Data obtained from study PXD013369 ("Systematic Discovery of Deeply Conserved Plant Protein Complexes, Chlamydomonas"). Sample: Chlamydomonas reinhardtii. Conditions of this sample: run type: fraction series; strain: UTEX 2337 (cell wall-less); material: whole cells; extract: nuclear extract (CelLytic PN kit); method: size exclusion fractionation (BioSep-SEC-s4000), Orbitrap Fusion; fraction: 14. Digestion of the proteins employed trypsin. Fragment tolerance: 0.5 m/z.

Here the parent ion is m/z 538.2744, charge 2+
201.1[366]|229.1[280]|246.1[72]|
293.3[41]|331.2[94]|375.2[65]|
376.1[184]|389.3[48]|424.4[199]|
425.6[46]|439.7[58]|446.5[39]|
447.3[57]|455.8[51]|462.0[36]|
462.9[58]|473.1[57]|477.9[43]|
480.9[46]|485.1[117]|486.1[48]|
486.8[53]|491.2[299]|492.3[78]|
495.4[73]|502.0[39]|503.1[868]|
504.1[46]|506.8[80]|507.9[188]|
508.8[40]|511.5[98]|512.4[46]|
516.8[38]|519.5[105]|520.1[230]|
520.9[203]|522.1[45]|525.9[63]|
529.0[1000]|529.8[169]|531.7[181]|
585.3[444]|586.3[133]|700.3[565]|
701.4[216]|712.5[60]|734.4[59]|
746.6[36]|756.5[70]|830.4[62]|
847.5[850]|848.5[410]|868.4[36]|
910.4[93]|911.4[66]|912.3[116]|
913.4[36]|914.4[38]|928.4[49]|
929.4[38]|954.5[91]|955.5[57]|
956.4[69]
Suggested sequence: DLFDPLEAR [99%]
PTMs: none
Chemical formula: C48H74N12O16
Monoisotopic mass: 1074.5346 Da
Precursor error: -0.3 ppm
Backbone bonds with an ion: 6 of 8
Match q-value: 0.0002
Taxon: Chlamydomonas reinhardtii
Order not fixed by the main ion series: P5-L6, A8-R9
Fragment ions: 201.1 -> a2; 229.1 -> b2; 246.1 -> y2; 293.3 -> y5++; 375.2 -> y3; 376.1 -> b3; 424.4 -> y7++; 473.1 -> b4-H2O; 480.9 -> y8++; 491.2 -> b4; 492.3 -> b4 isotope; 529.0 -> precursor-H2O++; 585.3 -> y5; 586.3 -> y5 isotope; 700.3 -> y6; 701.4 -> b6; 847.5 -> y7; 848.5 -> y7 isotope